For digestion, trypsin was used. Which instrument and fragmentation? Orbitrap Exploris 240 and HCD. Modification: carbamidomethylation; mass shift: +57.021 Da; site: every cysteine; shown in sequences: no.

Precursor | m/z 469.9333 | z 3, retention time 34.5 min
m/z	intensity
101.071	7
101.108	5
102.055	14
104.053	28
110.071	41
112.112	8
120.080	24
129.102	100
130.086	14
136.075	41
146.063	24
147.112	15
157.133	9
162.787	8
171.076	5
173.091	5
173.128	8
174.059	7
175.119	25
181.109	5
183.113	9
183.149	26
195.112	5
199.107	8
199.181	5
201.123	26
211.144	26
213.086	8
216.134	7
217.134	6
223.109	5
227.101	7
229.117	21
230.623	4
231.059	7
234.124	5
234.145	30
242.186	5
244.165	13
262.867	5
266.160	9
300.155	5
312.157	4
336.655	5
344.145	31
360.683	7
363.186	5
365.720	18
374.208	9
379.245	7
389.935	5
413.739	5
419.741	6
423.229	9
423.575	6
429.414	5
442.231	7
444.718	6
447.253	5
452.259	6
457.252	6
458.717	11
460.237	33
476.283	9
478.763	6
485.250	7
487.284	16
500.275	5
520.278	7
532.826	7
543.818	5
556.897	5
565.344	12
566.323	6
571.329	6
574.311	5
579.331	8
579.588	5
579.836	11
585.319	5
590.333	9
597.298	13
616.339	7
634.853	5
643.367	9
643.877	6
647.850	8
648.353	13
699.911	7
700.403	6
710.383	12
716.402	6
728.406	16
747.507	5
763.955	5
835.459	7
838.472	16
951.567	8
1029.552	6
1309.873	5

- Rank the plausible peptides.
  IDDLIKLHPESK
Probability correct: 99%

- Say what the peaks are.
  147.112,y1 +K
234.145,y2 +S
363.186,y3 +E
460.237,y4 +P
230.623,y4^2
597.298,y5 +H
710.383,y6 +L
838.472,y7 +K
419.741,y7^2
951.567,y8 +I
476.283,y8^2
532.826,y9^2 +L
590.333,y10^2 +D
647.850,y11^2 +D
229.117,b2 +ID
344.145,b3 +D
129.102,y1-H2O
130.086,y1-NH3
216.134,y2-H2O
173.091,y3-H2O^2
442.231,y4-H2O
201.123,a2
379.245,int(KLH)
101.108,imm. K
102.055,imm. E
110.071,imm. H